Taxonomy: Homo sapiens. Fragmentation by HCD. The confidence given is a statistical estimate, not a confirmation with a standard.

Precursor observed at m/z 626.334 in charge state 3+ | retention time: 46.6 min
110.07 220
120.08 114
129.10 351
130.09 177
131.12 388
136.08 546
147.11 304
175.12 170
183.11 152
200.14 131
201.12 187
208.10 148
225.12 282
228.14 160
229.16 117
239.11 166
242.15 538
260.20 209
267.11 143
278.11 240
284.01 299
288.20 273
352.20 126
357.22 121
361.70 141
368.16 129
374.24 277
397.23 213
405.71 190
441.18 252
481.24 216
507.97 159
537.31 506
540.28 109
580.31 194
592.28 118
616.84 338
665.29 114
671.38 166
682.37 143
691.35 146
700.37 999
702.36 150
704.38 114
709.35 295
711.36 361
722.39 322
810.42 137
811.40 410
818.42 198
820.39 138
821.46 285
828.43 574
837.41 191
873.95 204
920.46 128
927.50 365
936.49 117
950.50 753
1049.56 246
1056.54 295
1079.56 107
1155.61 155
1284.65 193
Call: LQLTHEVEVQYYNIK
Probability correct: 99%
Calculated monoisotopic mass: 1875.9731 Da; Neutral mass: 1875.980 Da
Peaks accounted for: 110.07 [imm H] | 129.10 [y1-H2O] | 130.09 [y1-NH3] | 136.08 [imm Y] | 147.11 [y1] | 200.14 [internal VQ-CO] | 225.12 [b2-NH3] | 228.14 [internal VQ] | 239.11 [internal TH] | 242.15 [b2] | 260.20 [y2] | 267.11 [internal HE] | 278.11 [internal YN] | 352.20 [internal LTH] | 357.22 [y3-NH3] | 361.70 [b6(2+)] | 368.16 [internal THE] | 374.24 [y3] | 441.18 [internal YYN] | 481.24 [internal LTHE] | 537.31 [y4] | 580.31 [b10-H2O(2+)] | 700.37 [y5] | 704.38 [b6-H2O] | 711.36 [y11(2+)] | 722.39 [b6] | 811.40 [y6-NH3] | 818.42 [y13(2+)] | 821.46 [b7] | 828.43 [y6] | 873.95 [y14-NH3(2+)] | 927.50 [y7] | 950.50 [b8] | 1049.56 [b9] | 1056.54 [y8] | 1155.61 [y9] | 1284.65 [y10]